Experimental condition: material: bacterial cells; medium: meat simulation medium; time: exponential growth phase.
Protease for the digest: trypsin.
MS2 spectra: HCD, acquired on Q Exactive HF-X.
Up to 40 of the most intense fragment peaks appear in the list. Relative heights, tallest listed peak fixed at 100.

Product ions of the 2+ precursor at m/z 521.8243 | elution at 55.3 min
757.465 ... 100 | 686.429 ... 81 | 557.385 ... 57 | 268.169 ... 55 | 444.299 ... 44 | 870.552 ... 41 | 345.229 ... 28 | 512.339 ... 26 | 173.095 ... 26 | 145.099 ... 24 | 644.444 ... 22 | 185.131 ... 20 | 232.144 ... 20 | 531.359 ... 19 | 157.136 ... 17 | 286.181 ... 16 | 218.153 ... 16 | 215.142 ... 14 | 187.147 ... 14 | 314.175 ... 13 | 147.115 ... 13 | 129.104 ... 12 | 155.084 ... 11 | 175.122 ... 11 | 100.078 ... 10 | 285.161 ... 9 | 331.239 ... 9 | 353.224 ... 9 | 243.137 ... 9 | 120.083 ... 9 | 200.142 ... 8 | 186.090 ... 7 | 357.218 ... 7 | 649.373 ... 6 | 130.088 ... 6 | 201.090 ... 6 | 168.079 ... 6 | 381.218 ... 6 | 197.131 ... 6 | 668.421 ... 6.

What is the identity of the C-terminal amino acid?
That is arginine (R).

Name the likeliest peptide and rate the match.
ATLAELVIGR [0.99]

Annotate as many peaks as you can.
y7+ at 757.465, y6+ at 686.429, y5+ at 557.385, b3-H2O+ at 268.169, y4+ at 444.299, y8+ at 870.552, y3+ at 345.229, b2+ at 173.095, a2+ at 145.099, int LA at 185.131, y2+ at 232.144, int LA-CO at 157.136, b3+ at 286.181, int TL at 215.142, int TL-CO at 187.147, int LAE at 314.175, b2-H2O+ at 155.084, y1+ at 175.122, int EL at 243.137, b4+ at 357.218, int AE at 201.090, int TL-H2O at 197.131, y6-H2O+ at 668.421
Likely co-fragmented peptide: QGVILSIIAK (2+), giving y1+ at 147.115, b2+ at 186.090, y2+ at 218.153, b3+ at 285.161, y3+ at 331.239, y5+ at 531.359, y6+ at 644.444